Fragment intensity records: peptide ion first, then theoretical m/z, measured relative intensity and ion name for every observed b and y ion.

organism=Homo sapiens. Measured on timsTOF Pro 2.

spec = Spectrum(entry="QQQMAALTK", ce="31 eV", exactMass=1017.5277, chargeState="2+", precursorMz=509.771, MZ=[248.160, 257.124, 361.245, 432.282, 503.319, 516.224, 634.359, 658.298, 762.418, 890.476], h=[100, 13, 22, 54, 79, 44, 62, 50, 21, 11], label=["y2", "b2", "y3", "y4", "y5", "b4", "y6", "b6", "y7", "y8"])

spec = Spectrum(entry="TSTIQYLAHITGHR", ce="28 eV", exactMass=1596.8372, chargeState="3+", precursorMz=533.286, MZ=[360.699, 369.199, 396.217, 452.759, 470.247, 508.264, 534.291, 583.331, 598.320, 654.862, 694.341, 705.386, 720.390, 748.902, 791.427, 904.511, 1067.574, 1195.633], h=[49, 26, 39, 38, 95, 19, 35, 40, 100, 57, 7, 74, 17, 17, 65, 39, 14, 23], label=["y6^2+", "y3", "y7^2+", "y8^2+", "y4", "b9^2+", "y9^2+", "y5", "y10^2+", "y11^2+", "b6", "y12^2+", "y6", "y13^2+", "y7", "y8", "y9", "y10"])

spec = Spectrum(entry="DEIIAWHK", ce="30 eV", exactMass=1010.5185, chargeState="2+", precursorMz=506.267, MZ=[245.077, 284.172, 358.161, 470.251, 471.245, 541.288, 542.282, 654.372, 728.361, 767.456], h=[21, 76, 24, 58, 18, 100, 36, 98, 16, 35], label=["b2", "y2", "b3", "y3", "b4", "y4", "b5", "y5", "b6", "y6"])

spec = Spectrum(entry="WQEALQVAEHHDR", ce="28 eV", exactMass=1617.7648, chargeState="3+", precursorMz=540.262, MZ=[290.146, 315.145, 347.157, 382.675, 427.205, 432.210, 444.188, 496.239, 515.225, 552.781, 564.264, 588.299, 628.309, 652.821, 665.320, 693.306, 716.850, 764.343, 855.436, 863.412, 991.470, 1104.554], h=[35, 55, 8, 34, 33, 20, 20, 100, 47, 45, 50, 55, 29, 52, 17, 70, 66, 78, 31, 56, 9, 41], label=["y2", "b2", "y5^2+", "y6^2+", "y3", "y7^2+", "b3", "y8^2+", "b4", "y9^2+", "y4", "y10^2+", "b5", "y11^2+", "b11^2+", "y5", "y12^2+", "y6", "b7", "y7", "y8", "y9"])

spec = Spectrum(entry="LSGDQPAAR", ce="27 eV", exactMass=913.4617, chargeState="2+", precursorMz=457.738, MZ=[246.156, 317.193, 373.172, 414.246, 542.305, 657.331, 714.353, 801.385], h=[4, 6, 12, 100, 45, 10, 44, 54], label=["y2", "y3", "b4", "y4", "y5", "y6", "y7", "y8"])

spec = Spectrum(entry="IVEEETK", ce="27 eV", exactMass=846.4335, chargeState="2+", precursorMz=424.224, MZ=[248.160, 377.203, 506.246, 635.288, 734.357], h=[22, 19, 8, 100, 40], label=["y2", "y3", "y4", "y5", "y6"])

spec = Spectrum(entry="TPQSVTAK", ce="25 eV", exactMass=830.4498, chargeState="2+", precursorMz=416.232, MZ=[319.198, 327.166, 414.198, 418.266, 505.298, 513.267, 614.314, 633.357, 730.409], h=[36, 52, 32, 46, 54, 37, 22, 70, 100], label=["y3", "b3", "b4", "y4", "y5", "b5", "b6", "y6", "y7"])